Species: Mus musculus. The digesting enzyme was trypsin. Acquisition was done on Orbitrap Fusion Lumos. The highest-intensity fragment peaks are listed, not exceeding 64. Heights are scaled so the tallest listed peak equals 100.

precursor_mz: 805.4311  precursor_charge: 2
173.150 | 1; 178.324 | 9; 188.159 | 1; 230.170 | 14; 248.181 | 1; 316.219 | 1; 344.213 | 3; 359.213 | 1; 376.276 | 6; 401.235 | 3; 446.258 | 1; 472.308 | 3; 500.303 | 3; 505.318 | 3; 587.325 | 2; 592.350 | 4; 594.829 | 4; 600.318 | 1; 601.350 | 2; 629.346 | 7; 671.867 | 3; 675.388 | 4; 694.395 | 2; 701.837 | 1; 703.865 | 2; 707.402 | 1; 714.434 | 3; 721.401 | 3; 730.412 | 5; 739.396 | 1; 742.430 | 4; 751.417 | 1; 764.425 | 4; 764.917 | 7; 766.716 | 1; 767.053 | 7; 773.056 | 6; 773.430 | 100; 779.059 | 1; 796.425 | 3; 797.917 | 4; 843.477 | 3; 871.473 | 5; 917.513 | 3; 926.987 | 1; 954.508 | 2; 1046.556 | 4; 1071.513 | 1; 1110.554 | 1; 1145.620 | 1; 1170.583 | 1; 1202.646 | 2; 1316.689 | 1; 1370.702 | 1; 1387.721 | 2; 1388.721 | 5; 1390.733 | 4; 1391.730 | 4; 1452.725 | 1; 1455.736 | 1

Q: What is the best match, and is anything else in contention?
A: (tmt)-NGVEIEM(ox)SEK(tmt)
Confidence: very strong
Other possibilities: none found

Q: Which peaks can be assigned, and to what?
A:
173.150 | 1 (unassigned); 178.324 | 9 (unassigned); 188.159 | 1 (unassigned); 230.170 | 14 (cleaved tag); 248.181 | 1 (unassigned); 316.219 | 1 (a(1)); 344.213 | 3 (b(1)); 359.213 | 1 (unassigned); 376.276 | 6 (y(1)); 401.235 | 3 (b(2)); 446.258 | 1 (unassigned); 472.308 | 3 (a(3)); 500.303 | 3 (b(3)); 505.318 | 3 (y(2)); 587.325 | 2 (unassigned); 592.350 | 4 (y(3)); 594.829 | 4 (unassigned); 600.318 | 1 (unassigned); 601.350 | 2 (a(4)); 629.346 | 7 (b(4)); 671.867 | 3 (unassigned); 675.388 | 4 (y(4)-CH4SO); 694.395 | 2 (unassigned); 701.837 | 1 (unassigned); 703.865 | 2 (unassigned); 707.402 | 1 (unassigned); 714.434 | 3 (a(5)); 721.401 | 3 (unassigned); 730.412 | 5 (unassigned); 739.396 | 1 (unassigned); 742.430 | 4 (b(5)); 751.417 | 1 (unassigned); 764.425 | 4 (unassigned); 764.917 | 7 (unassigned); 766.716 | 1 (unassigned); 767.053 | 7 (unassigned); 773.056 | 6 (unassigned); 773.430 | 100 (p-CH4SO++); 779.059 | 1 (unassigned); 796.425 | 3 (p-H2O++); 797.917 | 4 (unassigned); 843.477 | 3 (a(6)); 871.473 | 5 (b(6)); 917.513 | 3 (y(6)-CH4SO); 926.987 | 1 (unassigned); 954.508 | 2 (b(7)-CH4SO); 1046.556 | 4 (y(7)-CH4SO); 1071.513 | 1 (unassigned); 1110.554 | 1 (y(7)); 1145.620 | 1 (y(8)-CH4SO); 1170.583 | 1 (b(9)-CH4SO); 1202.646 | 2 (y(9)-CH4SO); 1316.689 | 1 (unassigned); 1370.702 | 1 (unassigned); 1387.721 | 2 (unassigned); 1388.721 | 5 (unassigned); 1390.733 | 4 (unassigned); 1391.730 | 4 (unassigned); 1452.725 | 1 (unassigned); 1455.736 | 1 (unassigned)

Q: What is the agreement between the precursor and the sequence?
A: Using the theoretical m/z of 805.4290, one obtains an error of +2.6 ppm.

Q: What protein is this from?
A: Titin (Ttn, A2ASS6), residues 2923 to 2932.

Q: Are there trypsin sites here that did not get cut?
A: None present.